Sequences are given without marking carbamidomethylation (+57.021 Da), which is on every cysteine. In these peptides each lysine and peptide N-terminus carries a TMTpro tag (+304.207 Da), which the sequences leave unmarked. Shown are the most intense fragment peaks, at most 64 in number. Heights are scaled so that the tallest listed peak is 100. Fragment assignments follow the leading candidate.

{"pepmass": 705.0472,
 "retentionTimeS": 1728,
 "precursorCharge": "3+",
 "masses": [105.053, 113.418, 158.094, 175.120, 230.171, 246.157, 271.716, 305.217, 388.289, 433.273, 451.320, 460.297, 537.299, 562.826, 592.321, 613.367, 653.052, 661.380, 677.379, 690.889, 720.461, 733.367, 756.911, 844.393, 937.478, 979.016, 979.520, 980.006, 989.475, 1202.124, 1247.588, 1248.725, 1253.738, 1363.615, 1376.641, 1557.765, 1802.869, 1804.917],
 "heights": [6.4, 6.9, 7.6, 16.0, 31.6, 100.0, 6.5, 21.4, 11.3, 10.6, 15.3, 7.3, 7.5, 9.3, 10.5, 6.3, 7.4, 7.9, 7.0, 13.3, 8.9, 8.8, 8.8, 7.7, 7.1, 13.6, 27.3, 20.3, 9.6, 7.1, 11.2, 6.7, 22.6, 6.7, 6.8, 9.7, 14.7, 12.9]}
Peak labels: 175.120 -> y1 +R | 246.157 -> y2 +A | 733.367 -> y6 | 989.475 -> y8 +QQ | 1247.588 -> y10 +EE | 562.826 -> b4++ | 690.889 -> b6++ +QQ | 158.094 -> y1-NH3 | 844.393 -> y7-NH3 | 305.217 -> intact tag
Top candidate: KEEEQQMLQDAR
Posterior probability: 0.90
PTMs: only the fixed ones; Chemical formula: C76[13C]14H151N21[15N]4O30S; Calculated mass: 2112.1130 Da; Mass error: +3.2 ppm; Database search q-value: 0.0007; Source protein: Protein phosphatase 1 regulatory subunit 12B (Ppp1r12b, Q8BG95); Protein positions: 189-200; Species: Mus musculus; Measured neutral mass: 2112.120 Da; Order not shown by the fragments: K1-E2, M7-D10

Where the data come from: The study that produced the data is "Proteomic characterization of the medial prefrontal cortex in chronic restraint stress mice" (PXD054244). Sample from Mus musculus. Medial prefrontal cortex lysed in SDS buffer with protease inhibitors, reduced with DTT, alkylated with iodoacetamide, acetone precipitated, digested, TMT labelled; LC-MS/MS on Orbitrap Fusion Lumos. Digestion was done with trypsin. For these measurements the instrument was Orbitrap Fusion Lumos.